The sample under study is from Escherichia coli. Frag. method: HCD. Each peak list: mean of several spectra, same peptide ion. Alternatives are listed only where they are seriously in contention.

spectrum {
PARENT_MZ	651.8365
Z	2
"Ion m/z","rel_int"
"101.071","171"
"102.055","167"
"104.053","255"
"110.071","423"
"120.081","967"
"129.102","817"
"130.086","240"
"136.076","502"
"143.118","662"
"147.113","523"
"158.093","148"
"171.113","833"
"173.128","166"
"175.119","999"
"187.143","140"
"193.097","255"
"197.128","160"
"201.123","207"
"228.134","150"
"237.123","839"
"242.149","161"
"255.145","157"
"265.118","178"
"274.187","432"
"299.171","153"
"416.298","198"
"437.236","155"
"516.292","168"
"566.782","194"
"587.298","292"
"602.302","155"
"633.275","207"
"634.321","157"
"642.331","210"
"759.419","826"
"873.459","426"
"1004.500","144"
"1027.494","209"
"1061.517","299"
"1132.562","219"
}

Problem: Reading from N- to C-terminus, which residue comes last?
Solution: Residue: arginine (R).

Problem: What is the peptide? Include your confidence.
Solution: VAAGMNPMDLKR (confidence 99%)

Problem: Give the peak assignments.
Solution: 104.053 immonium M; 143.118 a2; 158.093 y1-NH3; 171.113 b2; 175.119 y1; 242.149 b3; 299.171 b4; 416.298 y3; 437.236 y7^2+; 566.782 y10^2+; 602.302 y11^2+; 759.419 y6; 873.459 y7; 1004.500 y8; 1061.517 y9; 1132.562 y10

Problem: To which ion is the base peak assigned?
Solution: The signal at m/z 175.119 is annotated y1: the last residue (R), charge 1+.

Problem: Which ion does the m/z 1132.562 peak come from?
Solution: At m/z 1132.562 the ion is y10, which denotes the last 10 residues (AGMNPMDLKR), charge 1+.

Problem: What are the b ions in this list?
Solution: b2, b3 and b4.

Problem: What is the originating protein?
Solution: Chaperonin GroEL (groEL, P0A6F5), residues 107 to 118.